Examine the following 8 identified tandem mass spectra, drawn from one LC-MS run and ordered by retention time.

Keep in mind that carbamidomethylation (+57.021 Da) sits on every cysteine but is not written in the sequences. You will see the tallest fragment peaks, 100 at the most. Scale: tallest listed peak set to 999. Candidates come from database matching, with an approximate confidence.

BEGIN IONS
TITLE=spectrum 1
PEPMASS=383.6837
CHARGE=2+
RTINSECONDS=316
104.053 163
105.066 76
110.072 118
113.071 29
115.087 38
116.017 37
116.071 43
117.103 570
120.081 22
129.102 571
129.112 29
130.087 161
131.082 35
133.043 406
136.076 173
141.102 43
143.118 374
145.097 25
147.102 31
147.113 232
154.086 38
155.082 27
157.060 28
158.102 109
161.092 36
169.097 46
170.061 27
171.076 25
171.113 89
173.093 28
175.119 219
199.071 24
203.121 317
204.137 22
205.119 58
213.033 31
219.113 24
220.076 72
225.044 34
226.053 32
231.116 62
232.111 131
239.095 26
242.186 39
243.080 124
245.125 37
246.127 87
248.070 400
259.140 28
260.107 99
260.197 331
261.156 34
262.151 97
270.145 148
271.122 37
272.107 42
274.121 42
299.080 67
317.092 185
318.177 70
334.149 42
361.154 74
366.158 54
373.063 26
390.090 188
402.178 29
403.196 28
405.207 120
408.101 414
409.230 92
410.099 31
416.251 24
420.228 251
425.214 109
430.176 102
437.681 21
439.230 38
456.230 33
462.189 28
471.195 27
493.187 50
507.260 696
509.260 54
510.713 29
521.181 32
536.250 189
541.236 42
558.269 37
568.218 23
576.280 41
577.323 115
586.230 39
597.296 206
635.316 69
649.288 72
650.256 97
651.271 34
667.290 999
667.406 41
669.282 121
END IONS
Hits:
1. MVMSGGGK (90%)
Matched intensity: 18%; Backbone bonds with an ion: 7 of 7; Neutral mass: 765.353 Da
Peak annotations: immonium M = 104.053; y1-H2O = 129.102; y1-NH3 = 130.087; y1 = 147.113; a2 = 203.121; y2 = 204.137; b2 = 231.116; y3 = 261.156; y4 = 318.177; y5 = 405.207; y6 = 536.250; y7 = 635.316

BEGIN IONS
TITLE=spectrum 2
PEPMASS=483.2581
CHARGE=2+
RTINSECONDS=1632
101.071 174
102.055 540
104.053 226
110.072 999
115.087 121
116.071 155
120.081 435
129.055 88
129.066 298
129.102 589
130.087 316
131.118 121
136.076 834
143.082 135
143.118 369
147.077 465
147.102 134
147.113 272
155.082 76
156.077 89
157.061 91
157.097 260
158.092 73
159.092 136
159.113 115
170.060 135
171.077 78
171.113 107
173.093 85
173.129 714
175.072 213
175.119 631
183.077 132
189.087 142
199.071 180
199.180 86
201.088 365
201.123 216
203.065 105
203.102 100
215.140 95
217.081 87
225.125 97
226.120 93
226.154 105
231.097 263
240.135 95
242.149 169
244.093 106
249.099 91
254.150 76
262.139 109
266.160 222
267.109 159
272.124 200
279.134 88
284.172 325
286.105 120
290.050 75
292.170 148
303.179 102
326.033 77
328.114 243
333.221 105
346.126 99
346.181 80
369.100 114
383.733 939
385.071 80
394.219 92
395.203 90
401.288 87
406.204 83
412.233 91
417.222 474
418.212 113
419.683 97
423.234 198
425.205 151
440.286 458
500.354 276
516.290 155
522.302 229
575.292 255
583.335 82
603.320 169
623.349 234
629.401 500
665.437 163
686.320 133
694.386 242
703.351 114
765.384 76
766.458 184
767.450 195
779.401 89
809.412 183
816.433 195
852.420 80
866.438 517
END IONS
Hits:
1. VGDATVFTR (99%)
Matched intensity: 19%; Backbone bonds with an ion: 7 of 8; Neutral mass: 964.502 Da
Peak annotations: immonium F = 120.081; a2 = 129.102; b2 = 157.097; y1-NH3 = 158.092; y1 = 175.119; b3 = 272.124; y3-NH3 = 406.204; y3 = 423.234; y8-NH3(2+) = 425.205; y4 = 522.302; y5 = 623.349; y6 = 694.386; y7 = 809.412; y8 = 866.438

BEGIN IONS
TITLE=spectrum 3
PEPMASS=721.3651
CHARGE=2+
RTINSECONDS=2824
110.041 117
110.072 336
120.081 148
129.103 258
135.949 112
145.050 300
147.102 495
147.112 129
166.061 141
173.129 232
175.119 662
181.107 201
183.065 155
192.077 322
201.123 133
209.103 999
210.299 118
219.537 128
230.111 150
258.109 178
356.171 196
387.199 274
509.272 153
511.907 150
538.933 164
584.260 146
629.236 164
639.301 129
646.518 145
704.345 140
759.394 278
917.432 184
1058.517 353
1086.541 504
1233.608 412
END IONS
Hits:
1. AHFNNVVADEVAR (90%)
Matched intensity: 45%; Backbone bonds with an ion: 5 of 12; Neutral mass: 1440.716 Da
Peak annotations: immonium H = 110.072; immonium F = 120.081; y1 = 175.119; a2 = 181.107; b2 = 209.103; b3 = 356.171; b5 = 584.260; y7 = 759.394; y10 = 1086.541; y11 = 1233.608

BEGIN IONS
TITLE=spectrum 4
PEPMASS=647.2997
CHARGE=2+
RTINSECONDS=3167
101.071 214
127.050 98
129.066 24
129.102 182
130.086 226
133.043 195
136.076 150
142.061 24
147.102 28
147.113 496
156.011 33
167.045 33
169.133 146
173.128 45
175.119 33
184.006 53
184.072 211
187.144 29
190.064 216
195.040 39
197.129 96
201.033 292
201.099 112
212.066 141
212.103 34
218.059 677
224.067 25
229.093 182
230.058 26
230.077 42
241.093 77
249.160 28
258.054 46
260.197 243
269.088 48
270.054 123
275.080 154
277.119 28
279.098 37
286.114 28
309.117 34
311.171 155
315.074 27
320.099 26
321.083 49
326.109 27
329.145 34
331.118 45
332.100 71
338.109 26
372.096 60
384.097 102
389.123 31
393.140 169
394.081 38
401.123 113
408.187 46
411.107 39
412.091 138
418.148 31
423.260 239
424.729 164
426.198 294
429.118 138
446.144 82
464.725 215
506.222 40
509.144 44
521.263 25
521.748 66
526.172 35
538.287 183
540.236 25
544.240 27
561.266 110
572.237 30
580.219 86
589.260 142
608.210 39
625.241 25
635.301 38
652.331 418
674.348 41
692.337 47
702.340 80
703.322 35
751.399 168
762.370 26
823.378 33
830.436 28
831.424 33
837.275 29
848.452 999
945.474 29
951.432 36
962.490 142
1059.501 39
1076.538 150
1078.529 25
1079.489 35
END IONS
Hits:
1. GCNNPVNDYLK (99%)
Matched intensity: 67%; Backbone bonds with an ion: 9 of 10; Neutral mass: 1292.585 Da
Peak annotations: y1-H2O = 129.102; y1-NH3 = 130.086; immonium C(cam) = 133.043; immonium Y = 136.076; y1 = 147.113; int PV-CO = 169.133; a2 = 190.064; int PV = 197.129; int NN-CO = 201.099; int NP = 212.103; b2 = 218.059; int NN = 229.093; int ND = 230.077; y2 = 260.197; int CN = 275.080; int DY = 279.098; int NPV = 311.171; b3-NH3 = 315.074; int VND = 329.145; b3 = 332.100; int CNN = 389.123; int NDY = 393.140; a4 = 418.148; y3 = 423.260; y7(2+) = 424.729; int PVND = 426.198; b4-NH3 = 429.118; b4 = 446.144; int NDYL = 506.222; y4-NH3 = 521.263; b5-NH3 = 526.172; y4 = 538.287; int PVNDY = 589.260; b6-NH3 = 625.241; y5-NH3 = 635.301; y5 = 652.331; y6 = 751.399; y7-H2O = 830.436; y7-NH3 = 831.424; y7 = 848.452; y8-NH3 = 945.474; y8 = 962.490; y9-NH3 = 1059.501; y9 = 1076.538

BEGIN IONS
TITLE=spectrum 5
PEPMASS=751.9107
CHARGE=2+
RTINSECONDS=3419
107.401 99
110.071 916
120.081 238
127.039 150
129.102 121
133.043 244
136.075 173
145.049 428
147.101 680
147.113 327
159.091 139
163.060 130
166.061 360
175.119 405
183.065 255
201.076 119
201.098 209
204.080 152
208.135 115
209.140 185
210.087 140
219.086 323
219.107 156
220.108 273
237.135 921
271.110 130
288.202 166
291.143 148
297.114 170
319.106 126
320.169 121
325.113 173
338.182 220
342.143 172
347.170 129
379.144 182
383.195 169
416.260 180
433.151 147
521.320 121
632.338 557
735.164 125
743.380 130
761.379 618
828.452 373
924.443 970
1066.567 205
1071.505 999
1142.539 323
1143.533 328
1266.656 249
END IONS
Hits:
1. VHTVTHPGDLWLK (90%)
Matched intensity: 23%; Backbone bonds with an ion: 4 of 12; Neutral mass: 1501.807 Da
Peak annotations: immonium H = 110.071; y1-H2O = 129.102; y1 = 147.113; immonium W = 159.091; a2 = 209.140; b2 = 237.135; b3-H2O = 320.169; b3 = 338.182; int PGDL = 383.195; y9 = 1066.567
Probable co-eluting peptide: GGSCAFYESEQLR [z=2] - y1 = 175.119; y2 = 288.202; y3 = 416.260; b5 = 433.151; y5 = 632.338; y6 = 761.379; y7 = 924.443; y8 = 1071.505

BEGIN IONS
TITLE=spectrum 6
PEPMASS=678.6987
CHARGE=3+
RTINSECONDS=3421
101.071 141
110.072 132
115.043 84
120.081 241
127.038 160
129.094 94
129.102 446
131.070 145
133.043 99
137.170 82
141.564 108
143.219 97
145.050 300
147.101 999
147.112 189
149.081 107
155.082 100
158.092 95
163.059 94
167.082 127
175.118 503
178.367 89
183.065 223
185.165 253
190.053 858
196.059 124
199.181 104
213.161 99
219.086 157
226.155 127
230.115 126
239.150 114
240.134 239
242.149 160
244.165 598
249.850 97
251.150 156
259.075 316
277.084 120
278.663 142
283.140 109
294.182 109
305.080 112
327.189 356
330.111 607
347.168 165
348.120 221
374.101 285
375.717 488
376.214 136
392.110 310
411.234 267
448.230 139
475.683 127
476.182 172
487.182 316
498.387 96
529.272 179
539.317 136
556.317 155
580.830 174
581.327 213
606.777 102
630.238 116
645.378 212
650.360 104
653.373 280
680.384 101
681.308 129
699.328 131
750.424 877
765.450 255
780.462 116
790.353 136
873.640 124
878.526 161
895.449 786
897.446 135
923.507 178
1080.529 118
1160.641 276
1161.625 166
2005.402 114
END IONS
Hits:
1. [+42.0106]-M[+15.9949]DSLLQKPGQKPPPVQGR (99%)
Matched intensity: 37%; Backbone bonds with an ion: 10 of 17; Neutral mass: 2033.074 Da
Peak annotations: immonium Q = 101.071; y1-NH3 = 158.092; y1 = 175.118; b1 = 190.053; a2 = 277.084; y5(2+) = 278.663; int PGQ = 283.140; int PPV = 294.182; b2 = 305.080; y6(2+) = 327.189; b3-H2O = 374.101; y7(2+) = 375.717; b3 = 392.110; int QKPG = 411.234; b4-H2O = 487.182; y5 = 556.317; y11(2+) = 580.830; y11(2+) M+1 = 581.327; y6 = 653.373; y7 = 750.424; y14(2+) = 765.450; y8 = 878.526; y11 = 1160.641

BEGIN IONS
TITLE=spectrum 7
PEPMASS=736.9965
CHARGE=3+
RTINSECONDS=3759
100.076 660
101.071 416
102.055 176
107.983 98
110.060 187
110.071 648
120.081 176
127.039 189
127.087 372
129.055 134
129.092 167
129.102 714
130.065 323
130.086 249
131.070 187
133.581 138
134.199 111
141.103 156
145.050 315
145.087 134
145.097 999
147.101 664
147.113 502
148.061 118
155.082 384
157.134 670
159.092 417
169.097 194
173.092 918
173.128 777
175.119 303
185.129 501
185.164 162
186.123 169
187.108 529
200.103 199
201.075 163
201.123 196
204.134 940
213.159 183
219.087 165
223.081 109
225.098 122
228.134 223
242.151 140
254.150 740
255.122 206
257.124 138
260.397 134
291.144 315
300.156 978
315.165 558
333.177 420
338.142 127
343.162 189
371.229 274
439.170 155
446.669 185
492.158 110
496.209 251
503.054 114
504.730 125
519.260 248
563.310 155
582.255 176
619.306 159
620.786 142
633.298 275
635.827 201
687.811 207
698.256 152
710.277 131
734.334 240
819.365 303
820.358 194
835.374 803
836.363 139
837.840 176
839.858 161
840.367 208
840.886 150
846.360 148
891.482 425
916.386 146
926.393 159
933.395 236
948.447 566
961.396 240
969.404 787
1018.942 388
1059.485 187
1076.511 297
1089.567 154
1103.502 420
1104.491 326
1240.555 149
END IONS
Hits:
1. ATVSGDHWDHGLNGENWEGK (99%)
Matched intensity: 42%; Backbone bonds with an ion: 12 of 19; Neutral mass: 2207.968 Da
Peak annotations: immonium E = 102.055; immonium H = 110.071; y1-H2O = 129.102; y1-NH3 = 130.086; a2 = 145.097; y1 = 147.113; b2-H2O = 155.082; immonium W = 159.092; b2 = 173.092; y2-H2O = 186.123; y2-NH3 = 187.108; y2 = 204.134; b3-H2O = 254.150; y3-H2O = 315.165; y3 = 333.177; int DHW = 439.170; y4 = 519.260; b11(2+) = 582.255; y11(2+) = 620.786; y5 = 633.298; y7 = 819.365; b8-H2O = 836.363; y14(2+) = 839.858; y14(2+) M+1 = 840.367; y8-NH3 = 916.386; y8 = 933.395; b9 = 969.404; y18(2+) = 1018.942; y10 = 1103.502; y11 = 1240.555
Probable co-eluting peptide: ALDVQITDAANESK [z=2] - b2 = 185.129; b3 = 300.156; y6 = 619.306; y7 = 734.334; y8 = 835.374

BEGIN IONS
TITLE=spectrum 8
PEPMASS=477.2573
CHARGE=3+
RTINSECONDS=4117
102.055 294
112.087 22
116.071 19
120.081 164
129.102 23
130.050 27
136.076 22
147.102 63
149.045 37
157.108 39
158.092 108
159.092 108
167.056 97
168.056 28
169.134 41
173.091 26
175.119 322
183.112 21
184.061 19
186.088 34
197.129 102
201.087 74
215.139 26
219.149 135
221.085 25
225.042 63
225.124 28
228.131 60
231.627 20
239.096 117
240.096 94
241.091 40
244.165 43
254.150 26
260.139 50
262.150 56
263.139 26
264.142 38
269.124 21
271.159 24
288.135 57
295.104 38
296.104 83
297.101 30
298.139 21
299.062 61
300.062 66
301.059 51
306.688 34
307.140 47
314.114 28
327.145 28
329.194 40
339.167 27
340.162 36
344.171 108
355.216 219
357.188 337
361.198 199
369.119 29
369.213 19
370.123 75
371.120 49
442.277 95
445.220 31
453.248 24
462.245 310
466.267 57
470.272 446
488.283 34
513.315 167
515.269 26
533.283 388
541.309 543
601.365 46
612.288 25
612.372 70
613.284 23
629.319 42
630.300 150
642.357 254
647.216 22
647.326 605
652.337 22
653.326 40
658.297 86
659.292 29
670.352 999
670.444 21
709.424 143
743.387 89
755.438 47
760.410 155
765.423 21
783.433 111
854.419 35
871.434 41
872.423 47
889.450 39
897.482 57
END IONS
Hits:
1. RAEIAELNATWR (99%)
Matched intensity: 70%; Backbone bonds with an ion: 9 of 11; Neutral mass: 1428.750 Da
Peak annotations: immonium E = 102.055; immonium R-NH3 = 112.087; y1-H2O = 157.108; y1-NH3 = 158.092; immonium W = 159.092; int AT = 173.091; y1 = 175.119; int NA = 186.088; int AE = 201.087; y3(2+) = 231.627; int TW-CO = 260.139; b5-H2O(2+) = 262.150; b5(2+) = 271.159; int TW = 288.135; a3 = 329.194; b3-NH3 = 340.162; y2-NH3 = 344.171; b3 = 357.188; y2 = 361.198; a4 = 442.277; y3-NH3 = 445.220; b4-NH3 = 453.248; y3 = 462.245; b4 = 470.272; a5 = 513.315; y4-H2O = 515.269; y4 = 533.283; b5 = 541.309; y5-H2O = 629.319; y5-NH3 = 630.300; a6 = 642.357; y5 = 647.326; b6-H2O = 652.337; b6-NH3 = 653.326; b6 = 670.352; y6-NH3 = 743.387; a7 = 755.438; y6 = 760.410; b7-H2O = 765.423; b7 = 783.433; y7-H2O = 871.434; y7-NH3 = 872.423; y7 = 889.450; b8 = 897.482

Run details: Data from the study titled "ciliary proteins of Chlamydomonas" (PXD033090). The sample analysed here came from Chlamydomonas reinhardtii. Recorded for this sample: strain: 21gr (CC-1690, mt+); genotype: wild type; material: cilia. Proteins were cut into peptides with trypsin. Precursors were fragmented using HCD; instrument: Q Exactive HF.